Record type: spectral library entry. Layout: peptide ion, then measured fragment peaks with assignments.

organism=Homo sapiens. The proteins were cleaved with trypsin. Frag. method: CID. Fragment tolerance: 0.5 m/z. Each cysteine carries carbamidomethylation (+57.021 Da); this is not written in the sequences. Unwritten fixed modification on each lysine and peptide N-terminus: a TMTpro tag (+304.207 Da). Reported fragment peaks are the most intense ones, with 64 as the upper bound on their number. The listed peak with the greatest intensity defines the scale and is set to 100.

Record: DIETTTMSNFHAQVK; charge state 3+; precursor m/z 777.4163
mz:420.38 | rel:19 | annotation:b1; mz:444.06 | rel:16 | annotation:y5++; mz:451.48 | rel:73 | annotation:y1; mz:452.37 | rel:19 | annotation:y1 M+1; mz:465.36 | rel:18; mz:508.49 | rel:18;
mz:550.56 | rel:40 | annotation:y2; mz:565.56 | rel:20; mz:621.59 | rel:21; mz:639.78 | rel:42; mz:661.62 | rel:18 | annotation:y3-NH3; mz:662.42 | rel:20 | annotation:b3;
mz:671.13 | rel:19; mz:678.64 | rel:52 | annotation:y3; mz:679.48 | rel:16 | annotation:y3 M+1; mz:693.54 | rel:23; mz:699.04 | rel:15; mz:708.76 | rel:28;
mz:744.97 | rel:18; mz:745.62 | rel:100 | annotation:b4-H2O; mz:746.54 | rel:32 | annotation:b4-H2O M+1; mz:748.84 | rel:13; mz:749.59 | rel:82 | annotation:y4; mz:750.68 | rel:19 | annotation:y4 M+1;
mz:756.32 | rel:87; mz:757.12 | rel:31; mz:759.48 | rel:36; mz:760.47 | rel:17; mz:761.65 | rel:29; mz:763.52 | rel:23 | annotation:b4;
mz:765.76 | rel:49; mz:767.49 | rel:16; mz:768.63 | rel:15; mz:791.60 | rel:47 | annotation:b11++; mz:803.08 | rel:15; mz:806.03 | rel:30;
mz:807.28 | rel:13; mz:826.24 | rel:14; mz:827.13 | rel:74 | annotation:b12++; mz:835.66 | rel:21; mz:855.76 | rel:30; mz:859.30 | rel:14;
mz:860.53 | rel:13; mz:864.79 | rel:23 | annotation:b5; mz:882.27 | rel:18 | annotation:b13-H2O++; mz:885.97 | rel:22; mz:886.73 | rel:23 | annotation:y5; mz:891.18 | rel:69 | annotation:b13++;
mz:926.69 | rel:20; mz:931.73 | rel:17 | annotation:b14-H2O++; mz:940.71 | rel:96 | annotation:b14++; mz:947.63 | rel:30; mz:956.19 | rel:27 | annotation:y14++; mz:1076.88 | rel:24;
mz:1078.01 | rel:19; mz:1079.02 | rel:31; mz:1079.96 | rel:14; mz:1085.56 | rel:84; mz:1086.32 | rel:88; mz:1087.66 | rel:82;
mz:1088.32 | rel:59; mz:1088.94 | rel:40; mz:1297.98 | rel:15; mz:1445.01 | rel:21 | annotation:b10
Confidence in the match: very high

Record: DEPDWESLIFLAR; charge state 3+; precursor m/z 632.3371
mz:246.17 | rel:14 | annotation:y2; mz:247.15 | rel:2; mz:316.14 | rel:3; mz:359.27 | rel:17 | annotation:y3; mz:360.28 | rel:3 | annotation:y3 M+1; mz:381.26 | rel:3;
mz:385.17 | rel:3; mz:451.34 | rel:3; mz:460.42 | rel:6; mz:465.49 | rel:4; mz:474.39 | rel:28; mz:475.44 | rel:2;
mz:480.34 | rel:5; mz:506.34 | rel:63 | annotation:y4; mz:507.37 | rel:19 | annotation:y4 M+1; mz:508.40 | rel:2; mz:528.27 | rel:2; mz:530.02 | rel:4;
mz:538.73 | rel:22 | annotation:b6++; mz:539.41 | rel:11; mz:549.36 | rel:14 | annotation:b2; mz:550.32 | rel:4 | annotation:b2 M+1; mz:559.14 | rel:6; mz:564.42 | rel:4;
mz:568.09 | rel:8 | annotation:y9++; mz:568.93 | rel:3; mz:572.51 | rel:2; mz:573.43 | rel:46 | annotation:b7-H2O++; mz:574.43 | rel:5; mz:582.46 | rel:20 | annotation:b7++;
mz:583.43 | rel:3; mz:615.92 | rel:2; mz:619.45 | rel:62 | annotation:y5; mz:620.51 | rel:36; mz:621.48 | rel:5; mz:638.81 | rel:10 | annotation:b8++;
mz:639.41 | rel:10; mz:674.09 | rel:2 | annotation:y11++; mz:686.46 | rel:4 | annotation:b9-H2O++; mz:694.71 | rel:2; mz:695.64 | rel:100 | annotation:b9++; mz:696.47 | rel:16;
mz:732.55 | rel:9 | annotation:y6; mz:733.51 | rel:5 | annotation:y6 M+1; mz:760.14 | rel:2; mz:761.41 | rel:22 | annotation:b4; mz:762.43 | rel:9 | annotation:b4 M+1; mz:768.88 | rel:30 | annotation:b10++;
mz:769.53 | rel:41; mz:819.51 | rel:19 | annotation:y7; mz:820.57 | rel:11 | annotation:y7 M+1; mz:825.70 | rel:54 | annotation:b11++; mz:826.50 | rel:13; mz:861.25 | rel:22 | annotation:b12++;
mz:862.02 | rel:6; mz:930.61 | rel:2 | annotation:y8-H2O; mz:947.54 | rel:8 | annotation:b5; mz:948.59 | rel:10 | annotation:y8; mz:949.58 | rel:4 | annotation:y8 M+1; mz:1076.62 | rel:2 | annotation:b6;
mz:1145.62 | rel:16 | annotation:b7-H2O; mz:1146.60 | rel:10 | annotation:b7-H2O M+1; mz:1147.57 | rel:2; mz:1163.65 | rel:2 | annotation:b7
Confidence in the match: very high

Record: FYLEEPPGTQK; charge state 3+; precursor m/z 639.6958
mz:353.26 | rel:2; mz:408.92 | rel:2; mz:418.06 | rel:3 | annotation:y5++; mz:450.27 | rel:2; mz:451.44 | rel:8 | annotation:y1; mz:452.41 | rel:1;
mz:453.74 | rel:1; mz:457.46 | rel:39 | annotation:y6-H2O++; mz:458.45 | rel:2; mz:466.53 | rel:100 | annotation:y6++; mz:467.79 | rel:2; mz:470.25 | rel:1;
mz:494.22 | rel:2; mz:513.12 | rel:2; mz:522.07 | rel:3; mz:527.63 | rel:1; mz:531.02 | rel:3 | annotation:y7++; mz:538.34 | rel:3;
mz:542.22 | rel:4; mz:542.98 | rel:1; mz:564.25 | rel:3; mz:579.46 | rel:7 | annotation:y2; mz:580.46 | rel:1 | annotation:y2 M+1; mz:586.73 | rel:1;
mz:590.24 | rel:1; mz:599.69 | rel:2; mz:600.31 | rel:1; mz:603.40 | rel:1; mz:606.42 | rel:1; mz:607.34 | rel:1;
mz:609.47 | rel:2; mz:618.20 | rel:3; mz:619.20 | rel:5; mz:620.51 | rel:2; mz:626.48 | rel:1; mz:627.86 | rel:9;
mz:628.61 | rel:1; mz:630.95 | rel:1; mz:633.81 | rel:5; mz:658.61 | rel:1; mz:660.37 | rel:1; mz:661.49 | rel:2;
mz:669.76 | rel:5; mz:670.42 | rel:3; mz:681.38 | rel:1; mz:704.75 | rel:1; mz:707.89 | rel:1; mz:725.09 | rel:3;
mz:729.63 | rel:1; mz:734.35 | rel:2; mz:741.52 | rel:2; mz:753.60 | rel:1; mz:766.54 | rel:2; mz:789.58 | rel:1;
mz:799.13 | rel:1; mz:816.66 | rel:2; mz:834.56 | rel:4 | annotation:y5; mz:835.79 | rel:2; mz:857.55 | rel:3 | annotation:b4; mz:858.62 | rel:2;
mz:931.45 | rel:1; mz:986.66 | rel:33 | annotation:b5; mz:987.65 | rel:24 | annotation:b5 M+1; mz:988.78 | rel:3
Confidence in the match: very high